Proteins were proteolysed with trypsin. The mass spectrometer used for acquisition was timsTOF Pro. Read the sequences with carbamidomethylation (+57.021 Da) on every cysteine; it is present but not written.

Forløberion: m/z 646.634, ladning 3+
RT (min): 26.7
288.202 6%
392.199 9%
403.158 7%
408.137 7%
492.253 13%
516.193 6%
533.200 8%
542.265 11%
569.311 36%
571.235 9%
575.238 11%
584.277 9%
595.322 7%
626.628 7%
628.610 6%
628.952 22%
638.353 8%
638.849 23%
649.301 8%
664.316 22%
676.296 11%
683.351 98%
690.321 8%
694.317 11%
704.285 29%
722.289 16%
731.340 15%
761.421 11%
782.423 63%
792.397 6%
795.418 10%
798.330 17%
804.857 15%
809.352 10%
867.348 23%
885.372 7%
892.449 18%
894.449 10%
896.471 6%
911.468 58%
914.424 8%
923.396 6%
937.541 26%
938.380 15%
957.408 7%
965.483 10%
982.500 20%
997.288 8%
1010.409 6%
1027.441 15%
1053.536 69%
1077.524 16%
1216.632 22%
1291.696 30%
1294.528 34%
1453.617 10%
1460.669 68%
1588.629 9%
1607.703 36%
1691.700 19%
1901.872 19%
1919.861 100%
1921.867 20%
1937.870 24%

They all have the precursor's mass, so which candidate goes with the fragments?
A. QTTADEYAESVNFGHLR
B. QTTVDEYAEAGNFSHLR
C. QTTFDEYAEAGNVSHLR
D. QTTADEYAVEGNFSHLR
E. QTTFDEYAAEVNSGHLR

Choice E (QTTFDEYAAEVNSGHLR).

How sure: 99%
Assignments: y2 (288.202), internal-DEY (408.137), y5 (569.311), b5-H2O (575.238), y12-H2O^2 (664.316), y6 (683.351), b6-H2O (704.285), b6 (722.289), y7 (782.423), b7-H2O (867.348), b7 (885.372), y8-NH3 (894.449), y8 (911.468), b8-H2O (938.380), y9-NH3 (965.483), y9 (982.500), b9-NH3 (1010.409), b9 (1027.441), y10 (1053.536), y13 (1460.669)